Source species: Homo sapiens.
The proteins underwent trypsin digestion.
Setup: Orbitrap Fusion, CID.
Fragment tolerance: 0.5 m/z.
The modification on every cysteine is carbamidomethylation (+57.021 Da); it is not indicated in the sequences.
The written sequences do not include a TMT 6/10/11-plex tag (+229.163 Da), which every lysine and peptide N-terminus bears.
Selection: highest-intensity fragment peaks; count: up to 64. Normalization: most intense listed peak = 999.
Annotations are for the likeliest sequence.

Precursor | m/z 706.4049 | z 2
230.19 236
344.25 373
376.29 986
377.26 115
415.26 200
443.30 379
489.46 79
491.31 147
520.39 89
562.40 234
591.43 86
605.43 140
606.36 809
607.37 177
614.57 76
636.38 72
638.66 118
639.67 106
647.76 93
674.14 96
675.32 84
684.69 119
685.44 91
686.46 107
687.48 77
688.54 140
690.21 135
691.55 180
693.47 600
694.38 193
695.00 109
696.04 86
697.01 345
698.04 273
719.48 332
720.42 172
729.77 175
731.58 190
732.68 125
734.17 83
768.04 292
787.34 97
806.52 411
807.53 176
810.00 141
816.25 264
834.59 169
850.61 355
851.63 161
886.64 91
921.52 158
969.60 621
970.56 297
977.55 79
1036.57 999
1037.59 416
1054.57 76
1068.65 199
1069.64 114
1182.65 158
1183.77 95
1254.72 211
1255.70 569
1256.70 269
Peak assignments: 376.29 [y1], 491.31 [y2], 562.40 [y3], 693.47 [y4], 806.52 [y5], 969.60 [y6], 1068.65 [y7], 344.25 [b1], 443.30 [b2], 606.36 [b3], 719.48 [b4], 850.61 [b5], 921.52 [b6], 1036.57 [b7], 415.26 [a2], 697.01 [parent-H2O++], 377.26 [y1 isotope], 607.37 [b3 isotope], 694.38 [y4 isotope], 720.42 [b4 isotope], 807.53 [y5 isotope], 851.63 [b5 isotope], 970.56 [y6 isotope], 1037.59 [b7 isotope], 1069.64 [y7 isotope]
Rank 1: NVYIMADK
Probability correct: 99%
Modifications: only the fixed ones
Molecular formula: C58[13C]8H108N12[15N]2O17S
Mass error: +0.4 ppm
Explained intensity: 61%
Cleavages seen: 7 of 7
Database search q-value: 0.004
Protein match: Green fluorescent protein (GFP, P42212)
Position in protein: 149-156
Species: Aequorea victoria
Order taken from the database: none